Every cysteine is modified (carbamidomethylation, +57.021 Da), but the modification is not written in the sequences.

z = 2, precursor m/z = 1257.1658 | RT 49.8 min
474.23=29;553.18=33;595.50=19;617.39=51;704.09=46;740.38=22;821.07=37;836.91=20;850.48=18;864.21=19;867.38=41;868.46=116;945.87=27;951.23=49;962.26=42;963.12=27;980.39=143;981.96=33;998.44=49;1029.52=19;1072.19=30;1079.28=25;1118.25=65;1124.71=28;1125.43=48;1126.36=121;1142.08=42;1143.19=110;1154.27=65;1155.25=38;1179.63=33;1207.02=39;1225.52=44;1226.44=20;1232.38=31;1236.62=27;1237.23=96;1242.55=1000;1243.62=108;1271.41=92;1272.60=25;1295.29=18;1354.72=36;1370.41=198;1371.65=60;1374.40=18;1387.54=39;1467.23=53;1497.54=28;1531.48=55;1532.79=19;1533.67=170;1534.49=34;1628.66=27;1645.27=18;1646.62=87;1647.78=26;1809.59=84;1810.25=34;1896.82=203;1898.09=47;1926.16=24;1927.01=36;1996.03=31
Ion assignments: y_11 at 1242.55, y_16 at 1896.82, y_12 at 1370.41, y_13 at 1533.67, b_8 at 980.39, b_9-NH3 at 1126.36, y_8 at 868.46, b_9 at 1143.19, y_11 M+1 at 1243.62, b_10 at 1271.41, y_14 at 1646.62, y_15 at 1809.59, b_12 at 1531.48, y_17++ at 998.44, b_9-H2O at 1125.43, b_6 at 704.09, y_11-NH3 at 1225.52, b_8-H2O at 962.26, b_7 at 867.38, y_13 M+1 at 1534.49, y_17 at 1996.03, y_4 at 474.23, y_14 M+1 at 1647.78, b_10 M+1 at 1272.60, y_11-NH3 M+1 at 1226.44, y_8-H2O at 850.48
Match: M[Oxidation]NQQVSYLYQPYNPAILTLIK
Estimated confidence: firm
Chemical formula: C116H181N27O33S
Explained intensity: 69%
Bonds covered: 10 of 20

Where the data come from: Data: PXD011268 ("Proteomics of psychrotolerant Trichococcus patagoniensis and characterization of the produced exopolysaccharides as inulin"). The sample derives from Trichococcus patagoniensis. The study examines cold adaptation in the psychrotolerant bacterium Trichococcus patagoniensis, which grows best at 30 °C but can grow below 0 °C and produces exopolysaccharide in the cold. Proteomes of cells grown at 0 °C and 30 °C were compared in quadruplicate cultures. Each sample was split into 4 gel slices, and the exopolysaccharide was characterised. Conditions of this sample: strain: DSM 18806T; material: cells; treatment: growth at 0 °C; extract: French press lysate, in-gel tryptic digest; fraction: gel slice b. Proteolysis: trypsin. The peptide ions were fragmented by CID; the mass spectrometer was LTQ Orbitrap. MS2 resolution: low (0.5 m/z tolerance).